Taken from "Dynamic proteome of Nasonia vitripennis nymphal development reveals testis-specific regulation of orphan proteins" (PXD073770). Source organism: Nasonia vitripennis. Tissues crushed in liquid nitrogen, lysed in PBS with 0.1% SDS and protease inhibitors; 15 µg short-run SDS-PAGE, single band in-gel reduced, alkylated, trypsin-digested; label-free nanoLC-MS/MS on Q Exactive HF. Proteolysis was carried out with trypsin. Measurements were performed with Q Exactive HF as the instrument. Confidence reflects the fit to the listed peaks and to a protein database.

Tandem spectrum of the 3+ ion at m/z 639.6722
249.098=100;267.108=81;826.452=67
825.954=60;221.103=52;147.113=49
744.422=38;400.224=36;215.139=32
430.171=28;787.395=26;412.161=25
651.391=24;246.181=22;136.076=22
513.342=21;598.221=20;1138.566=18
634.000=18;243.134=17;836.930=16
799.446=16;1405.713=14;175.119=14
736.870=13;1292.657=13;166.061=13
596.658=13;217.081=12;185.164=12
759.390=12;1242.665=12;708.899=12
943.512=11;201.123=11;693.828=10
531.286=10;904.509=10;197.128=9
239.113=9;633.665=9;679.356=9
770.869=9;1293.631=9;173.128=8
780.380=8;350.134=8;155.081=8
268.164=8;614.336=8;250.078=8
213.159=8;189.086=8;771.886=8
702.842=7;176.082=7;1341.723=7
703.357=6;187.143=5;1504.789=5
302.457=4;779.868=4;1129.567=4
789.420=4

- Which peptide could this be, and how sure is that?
  EHYADLAGRPFFPGLVK [99%]

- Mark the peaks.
  249.098: b2-H2O | 267.108: b2 | 826.452: y15++ isotope | 825.954: y15++ | 147.113: y1 | 744.422: y14++ | 430.171: b3 | 412.161: b3-H2O | 651.391: y12++ | 246.181: y2 | 136.076: imm Y | 513.342: y5 | 598.221: b5-H2O | 634.000: parent-NH3+++ | 596.658: y16+++ | 185.164: LV-CO internal | 708.899: y13++ | 693.828: b12-H2O++ | 239.113: a2 | 633.665: parent-H2O+++ | 770.869: b14-H2O++ | 350.134: YAD internal | 155.081: PG internal | 268.164: PGL internal | 213.159: LV internal | 702.842: b12++ | 779.868: b14++